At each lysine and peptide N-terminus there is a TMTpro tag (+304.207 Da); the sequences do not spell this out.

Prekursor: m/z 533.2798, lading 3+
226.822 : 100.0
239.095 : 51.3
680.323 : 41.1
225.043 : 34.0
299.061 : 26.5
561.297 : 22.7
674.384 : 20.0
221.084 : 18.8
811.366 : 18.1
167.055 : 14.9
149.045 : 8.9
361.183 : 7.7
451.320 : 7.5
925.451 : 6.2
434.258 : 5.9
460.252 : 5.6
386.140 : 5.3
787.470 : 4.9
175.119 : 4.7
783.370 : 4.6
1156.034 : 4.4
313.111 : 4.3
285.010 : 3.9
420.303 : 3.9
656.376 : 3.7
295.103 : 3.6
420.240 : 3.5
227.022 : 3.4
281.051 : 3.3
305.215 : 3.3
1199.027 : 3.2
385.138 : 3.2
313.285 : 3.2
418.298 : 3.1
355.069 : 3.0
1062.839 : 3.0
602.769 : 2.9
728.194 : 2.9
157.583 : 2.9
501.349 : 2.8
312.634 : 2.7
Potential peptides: {"EMDMLLTVGER": "99%"}
Modified residues: only the fixed ones; Chemical formula: C61[13C]7H117N15[15N]2O22S2; Calculated mass: 1596.8176 Da; Error: -0.0 ppm; Bond coverage: 8 of 10; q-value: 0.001; Precursor neutral mass: 1596.818 Da
Marked peaks: 175.119 y1 | 361.183 y3 | 460.252 y4 | 561.297 y5 | 674.384 y6 | 787.470 y7 | 434.258 b1 | 680.323 b3 | 811.366 b4 | 656.376 y6-H2O | 783.370 a4 | 305.215 whole tag

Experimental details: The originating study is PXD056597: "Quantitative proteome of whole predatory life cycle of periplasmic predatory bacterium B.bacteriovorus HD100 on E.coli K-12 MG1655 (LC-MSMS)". The analysed material came from Bdellovibrio bacteriovorus HD100. The sample: strain: HD100 and K-12 MG1655; material: cell pellet; genotype: wild type; medium: Ca/HEPES buffer. Protease for the digest: trypsin. These spectra were measured on Orbitrap Fusion Lumos.